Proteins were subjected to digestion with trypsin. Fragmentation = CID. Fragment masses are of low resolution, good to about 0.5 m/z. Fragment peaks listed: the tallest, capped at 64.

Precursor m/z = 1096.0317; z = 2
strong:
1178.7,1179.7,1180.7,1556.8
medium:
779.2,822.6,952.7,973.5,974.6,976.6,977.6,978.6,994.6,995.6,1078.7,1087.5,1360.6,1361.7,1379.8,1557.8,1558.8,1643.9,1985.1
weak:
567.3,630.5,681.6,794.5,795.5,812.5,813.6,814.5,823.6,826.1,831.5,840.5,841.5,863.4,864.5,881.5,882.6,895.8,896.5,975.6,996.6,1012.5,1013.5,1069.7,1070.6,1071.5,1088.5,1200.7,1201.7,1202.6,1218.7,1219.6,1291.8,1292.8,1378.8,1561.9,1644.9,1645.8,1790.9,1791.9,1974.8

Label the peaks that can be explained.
[(630.5, "y6"), (1087.5, "y10"), (1360.6, "y12 +C(cam)I"), (1556.8, "y14 +PV"), (779.2, "y14^2"), (1643.9, "y15 +S"), (822.6, "y15^2"), (1790.9, "y16 +F"), (952.7, "y17^2 +I"), (831.5, "b7"), (1218.7, "b10 +C(cam)IN"), (1561.9, "b13 +PMD"), (1070.6, "y10-NH3"), (973.5, "y9 or b8-H2O"), (1071.5, "y10-NH3 isotope"), (1088.5, "y10 isotope"), (1219.6, "b10 isotope"), (1361.7, "y12 isotope"), (1557.8, "y14 isotope"), (1644.9, "y15 isotope"), (1791.9, "y16 isotope")]

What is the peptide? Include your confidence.
1) TWIFSPVC(cam)INPMDNQAVAK (near certain, 99%)

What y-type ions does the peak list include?
y6, y10, y12, y14, y15, y16 and y17.

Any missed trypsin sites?
There are none.